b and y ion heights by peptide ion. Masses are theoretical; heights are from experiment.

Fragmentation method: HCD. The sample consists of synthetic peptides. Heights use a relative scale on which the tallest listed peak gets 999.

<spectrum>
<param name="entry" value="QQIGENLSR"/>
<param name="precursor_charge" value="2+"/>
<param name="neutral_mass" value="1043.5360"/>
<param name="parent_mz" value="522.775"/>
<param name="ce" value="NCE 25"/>
<peak_mz>175.119 257.124 262.151 370.208 375.235 394.717 489.278 618.321 675.342 788.426 916.485</peak_mz>
<rel>40 140 140 40 80 260 300 130 999 569 10</rel>
<ion>"y1" "b2" "y2" "b3" "y3" "y7^2" "y4" "y5" "y6" "y7" "y8"</ion>
</spectrum>

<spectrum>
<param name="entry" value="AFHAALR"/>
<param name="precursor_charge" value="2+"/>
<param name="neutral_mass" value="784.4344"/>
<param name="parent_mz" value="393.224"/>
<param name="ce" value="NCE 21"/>
<peak_mz>175.119 219.113 284.172 288.203 306.169 356.172 357.706 359.240 427.209 430.277 498.246 567.336 611.330</peak_mz>
<rel>30 40 999 10 10 150 150 80 30 320 20 230 20</rel>
<ion>"y1" "b2" "y5^2" "y2" "b6^2" "b3" "y6^2" "y3" "b4" "y4" "b5" "y5" "b6"</ion>
</spectrum>

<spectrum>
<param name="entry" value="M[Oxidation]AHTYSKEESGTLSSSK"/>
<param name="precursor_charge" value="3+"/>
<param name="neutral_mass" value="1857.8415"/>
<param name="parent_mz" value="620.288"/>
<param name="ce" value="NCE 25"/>
<peak_mz>547.235 752.362 766.394</peak_mz>
<rel>500 500 999</rel>
<ion>"b9^2" "y14^2" "y8"</ion>
</spectrum>

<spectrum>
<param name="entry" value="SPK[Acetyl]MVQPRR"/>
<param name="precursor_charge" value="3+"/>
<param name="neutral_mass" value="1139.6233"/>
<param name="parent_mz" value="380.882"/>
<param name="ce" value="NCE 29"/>
<peak_mz>175.119 185.092 278.669 328.204 355.198 393.724 428.273 478.777 527.303 556.331</peak_mz>
<rel>154 38 26 154 64 564 51 999 423 13</rel>
<ion>"y1" "b2" "y4^2" "y5^2" "b3" "y6^2" "y3" "y7^2" "y8^2" "y4"</ion>
</spectrum>

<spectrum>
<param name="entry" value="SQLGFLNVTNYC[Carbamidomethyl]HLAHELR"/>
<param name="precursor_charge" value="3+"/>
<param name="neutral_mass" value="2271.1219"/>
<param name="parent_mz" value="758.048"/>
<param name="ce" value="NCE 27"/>
<peak_mz>175.119 216.098 288.203 329.182 386.203 518.261 533.272 554.305 599.793 625.342 656.814 707.338 738.426 756.872 813.894 870.436 875.485 943.970 960.515 972.481 1029.023 1035.515 1198.579 1312.621 1413.669</peak_mz>
<rel>30 809 90 150 50 30 30 80 30 70 40 160 40 130 420 420 50 280 140 999 729 60 40 30 50</rel>
<ion>"y1" "b2" "y2" "b3" "b4" "y8^2" "b5" "y4" "y9^2" "y5" "y10^2" "y11^2" "y6" "y12^2" "y13^2" "y14^2" "y7" "y15^2" "b9" "y16^2" "y17^2" "y8" "y9" "y10" "y11"</ion>
</spectrum>

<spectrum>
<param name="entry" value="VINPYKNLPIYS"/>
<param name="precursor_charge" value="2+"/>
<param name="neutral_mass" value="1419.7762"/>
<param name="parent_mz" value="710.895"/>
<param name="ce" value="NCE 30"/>
<peak_mz>106.050 213.160 269.113 327.203 382.197 424.255 471.774 479.250 520.300 547.798 576.842 587.319 592.334 604.819 715.414 829.457 834.472 942.541 997.535 1039.594 1094.588 1152.678 1208.631</peak_mz>
<rel>30 659 999 430 10 40 80 270 240 110 10 40 40 30 50 120 70 410 50 40 350 350 140</rel>
<ion>"y1" "b2" "y2" "b3" "y3" "b4" "b8^2" "y4" "b9^2" "y9^2" "b10^2" "b5" "y5" "y10^2" "b6" "b7" "y7" "b8" "y8" "b9" "y9" "b10" "y10"</ion>
</spectrum>

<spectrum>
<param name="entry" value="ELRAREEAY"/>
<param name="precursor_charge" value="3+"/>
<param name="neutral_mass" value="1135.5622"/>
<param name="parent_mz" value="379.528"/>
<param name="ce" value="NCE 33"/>
<peak_mz>182.081 253.118 313.690 378.212 399.235 442.733 447.725 478.251 504.267 884.458</peak_mz>
<rel>410 10 140 340 10 999 10 80 20 30</rel>
<ion>"y1" "y2" "b5^2" "b6^2" "b3" "b7^2" "y7^2" "b8^2" "y8^2" "b7"</ion>
</spectrum>

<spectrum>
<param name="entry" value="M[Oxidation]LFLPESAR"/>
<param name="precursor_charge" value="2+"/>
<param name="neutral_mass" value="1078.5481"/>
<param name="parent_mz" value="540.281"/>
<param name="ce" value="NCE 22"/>
<peak_mz>261.127 280.145 333.188 408.195 462.231 521.279 559.283 672.367 819.436 932.520</peak_mz>
<rel>410 40 20 539 20 260 999 430 619 40</rel>
<ion>"b2" "y5^2" "y3" "b3" "y4" "b4" "y5" "y6" "y7" "y8"</ion>
</spectrum>

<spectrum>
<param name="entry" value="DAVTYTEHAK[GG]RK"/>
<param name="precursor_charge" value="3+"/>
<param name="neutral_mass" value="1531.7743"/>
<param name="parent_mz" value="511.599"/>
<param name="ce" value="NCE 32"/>
<peak_mz>147.113 187.071 286.140 303.214 377.228 387.187 441.749 492.273 545.352 573.804 616.389 624.328 673.862 753.448 882.490 983.538 1146.601</peak_mz>
<rel>10 270 50 20 70 20 30 230 40 380 100 999 430 120 60 90 20</rel>
<ion>"y1" "b2" "b3" "y2" "y5^2" "b4" "y6^2" "y7^2" "y3" "y8^2" "y4" "y9^2" "y10^2" "y5" "y6" "y7" "y8"</ion>
</spectrum>

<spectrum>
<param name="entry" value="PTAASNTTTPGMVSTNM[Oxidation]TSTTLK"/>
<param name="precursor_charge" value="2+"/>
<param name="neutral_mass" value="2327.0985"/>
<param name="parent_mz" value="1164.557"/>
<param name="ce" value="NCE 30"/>
<peak_mz>199.108 270.145 341.182 428.214 462.292 542.257 549.324 643.305 742.360 744.352 845.400 1012.498 1099.530 1198.598 1229.583 1483.713 1584.761</peak_mz>
<rel>90 240 290 100 60 210 80 90 60 80 110 70 410 70 70 999 270</rel>
<ion>"b2" "b3" "b4" "b5" "y4" "b6" "y5" "b7" "y14^2" "b8" "b9" "y9" "y10" "y11" "b13" "y14" "y15"</ion>
</spectrum>